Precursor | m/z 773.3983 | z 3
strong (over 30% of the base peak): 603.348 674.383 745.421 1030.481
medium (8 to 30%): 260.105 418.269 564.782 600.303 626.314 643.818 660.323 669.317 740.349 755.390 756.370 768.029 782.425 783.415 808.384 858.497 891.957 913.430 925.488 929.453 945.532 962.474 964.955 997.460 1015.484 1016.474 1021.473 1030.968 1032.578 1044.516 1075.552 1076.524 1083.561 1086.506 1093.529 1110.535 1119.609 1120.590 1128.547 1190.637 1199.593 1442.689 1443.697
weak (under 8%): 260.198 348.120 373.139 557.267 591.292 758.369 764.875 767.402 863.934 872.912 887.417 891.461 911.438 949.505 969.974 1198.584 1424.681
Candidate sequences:
* GSLGNTIDEQLASSSLAAGQSALK 99%
PTMs: none; Matched intensity: 50%; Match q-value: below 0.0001; Observed mass: 2317.173 Da
Peak identities:
260.198 → y2
418.269 → y4
603.348 → y6
674.383 → y7
745.421 → y8
858.497 → y9
945.532 → y10
1032.578 → y11
1119.609 → y12
1190.637 → y13
758.369 → b8
887.417 → b9
1015.484 → b10
1128.547 → b11
1199.593 → b12
626.314 → b7-NH3
740.349 → b8-H2O
997.460 → b10-H2O
1110.535 → b11-H2O
1442.689 → b15-H2O
767.402 → precursor-H2O+++
373.139 → internal DEQ
1443.697 → b15-H2O isotope

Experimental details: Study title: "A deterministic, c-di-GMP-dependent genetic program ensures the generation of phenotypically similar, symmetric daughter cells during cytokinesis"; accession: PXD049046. The sample was taken from Myxococcus xanthus. The study asks how the diguanylate cyclase DmxA is recruited to the cell division site in Myxococcus xanthus and how its cytokinesis-timed c-di-GMP burst yields phenotypically similar daughter cells. Proximity labelling with miniTurbo-tagged baits (DmxA, FtsK) versus an sfGFP-miniTurbo control was used in cephalexin-treated cells to find divisome partners. Conditions of this sample: material: cells; treatment: biotin 100 µM and cephalexin 35 µg/ml; time: 4 h; medium: 1% CTT liquid medium; extract: streptavidin enrichment of biotinylated proteins, on-bead tryptic digest. The peptides come from proteins digested with trypsin. The fragmentation method was HCD, and the measurements were made on Orbitrap Exploris 480.